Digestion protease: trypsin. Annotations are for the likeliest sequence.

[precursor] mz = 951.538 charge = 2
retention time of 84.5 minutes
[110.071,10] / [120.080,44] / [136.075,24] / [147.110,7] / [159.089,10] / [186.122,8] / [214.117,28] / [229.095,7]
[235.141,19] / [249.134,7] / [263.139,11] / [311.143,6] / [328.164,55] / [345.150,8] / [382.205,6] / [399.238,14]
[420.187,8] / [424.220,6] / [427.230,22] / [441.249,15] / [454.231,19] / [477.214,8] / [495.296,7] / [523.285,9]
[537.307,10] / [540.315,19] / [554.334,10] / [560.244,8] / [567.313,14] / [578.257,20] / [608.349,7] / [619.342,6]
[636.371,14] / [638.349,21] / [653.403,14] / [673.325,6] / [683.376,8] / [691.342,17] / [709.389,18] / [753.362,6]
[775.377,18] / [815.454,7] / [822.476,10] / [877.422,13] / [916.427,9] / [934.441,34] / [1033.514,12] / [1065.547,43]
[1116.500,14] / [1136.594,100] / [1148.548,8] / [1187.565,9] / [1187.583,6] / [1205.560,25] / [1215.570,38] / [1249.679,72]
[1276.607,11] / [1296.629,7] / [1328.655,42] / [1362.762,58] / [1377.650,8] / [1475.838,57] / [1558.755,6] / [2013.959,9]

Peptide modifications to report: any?
None to report.

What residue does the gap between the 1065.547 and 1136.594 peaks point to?
The two peaks differ by 71.047; this matches alanine (A), residue mass 71.037.

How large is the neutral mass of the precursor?
Multiplying (m/z − 1.00728) by 2 gives a neutral mass of 1901.061 Da.

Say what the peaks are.
454.231 [y4], 567.313 [y5 +I], 638.349 [y6 +A], 709.389 [y7 +A], 822.476 [y8 +L], 1065.547 [y10 +DQ], 1136.594 [y11 +A], 1249.679 [y12 +I], 1362.762 [y13 +L], 1475.838 [y14 +L], 214.117 [b2 +VN], 328.164 [b3 +N], 427.230 [b4 +V], 540.315 [b5 +L], 653.403 [b6 +L], 523.285 [b5-NH3], 636.371 [b6-NH3], 186.122 [a2], 399.238 [a4], 229.095 [int. NN], 136.075 [imm(Y)]

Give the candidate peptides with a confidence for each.
VNNVLLIADQLAAISGYK (very strong, 99%)

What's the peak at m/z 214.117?
mz=214.117; ion=b2; description=the first 2 residues (VN), charge 1+

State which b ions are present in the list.
b2, b3, b4, b5 and b6.

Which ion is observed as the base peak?
m/z 1136.594 is y11: the last 11 residues (ADQLAAISGYK), charge 1+.

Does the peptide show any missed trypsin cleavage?
Zero.